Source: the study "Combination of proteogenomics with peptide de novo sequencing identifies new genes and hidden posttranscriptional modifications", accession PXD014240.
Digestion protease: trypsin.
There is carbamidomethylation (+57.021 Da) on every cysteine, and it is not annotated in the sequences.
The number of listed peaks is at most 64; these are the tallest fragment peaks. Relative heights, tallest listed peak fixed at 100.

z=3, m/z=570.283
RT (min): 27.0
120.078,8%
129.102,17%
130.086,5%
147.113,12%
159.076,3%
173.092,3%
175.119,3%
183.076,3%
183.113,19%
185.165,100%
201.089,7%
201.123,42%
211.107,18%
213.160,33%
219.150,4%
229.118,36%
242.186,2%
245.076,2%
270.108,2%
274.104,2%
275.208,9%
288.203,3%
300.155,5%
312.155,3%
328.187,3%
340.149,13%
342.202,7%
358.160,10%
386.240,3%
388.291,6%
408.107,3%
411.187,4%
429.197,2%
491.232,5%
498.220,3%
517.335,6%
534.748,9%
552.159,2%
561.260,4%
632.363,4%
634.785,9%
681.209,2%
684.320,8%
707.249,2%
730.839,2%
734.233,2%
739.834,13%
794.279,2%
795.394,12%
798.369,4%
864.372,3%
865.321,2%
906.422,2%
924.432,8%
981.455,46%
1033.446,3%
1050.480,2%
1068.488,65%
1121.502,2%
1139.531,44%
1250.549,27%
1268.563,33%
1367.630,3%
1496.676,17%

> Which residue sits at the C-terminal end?
Lysine, i.e. K.

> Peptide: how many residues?
Length: 15 residues.

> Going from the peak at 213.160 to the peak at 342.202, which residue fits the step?
Delta = 129.042; match: glutamate (E) (residue mass 129.043).

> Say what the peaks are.
129.10,y1-H2O
130.09,y1-NH3
147.11,y1
159.08,int AS
185.17,a2
201.12,int VE-CO
211.11,int VE-H2O
213.16,b2
229.12,int VE
242.19,int LK
245.08,int DE
274.10,int SGE
275.21,y2
300.16,int VEA
328.19,int VEV
340.15,int EVE-H2O
342.20,b3
358.16,int EVE
388.29,y3
408.11,int EM(diox)D
429.20,int EVEA
491.23,y8++
517.34,y4
534.75,y9++
561.26,y10-H2O++
632.36,y5
634.79,y11++
684.32,y12++
739.83,y13-H2O++
795.39,y6
798.37,y14++
906.42,y7-H2O
924.43,y7
981.46,y8
1050.48,y9-H2O
1068.49,y9
1121.50,y10-H2O
1139.53,y10
1250.55,y11-H2O
1268.56,y11
1367.63,y12
1496.68,y13

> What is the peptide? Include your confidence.
1) LVEVEASGEM(diox)DELKK | 0.90

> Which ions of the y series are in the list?
y1, y2, y3, y4, y5, y6, y7, y8, y9, y10, y11, y12, y13 and y14.

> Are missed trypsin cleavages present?
The enzyme failed to cut after K14, giving a count of 1.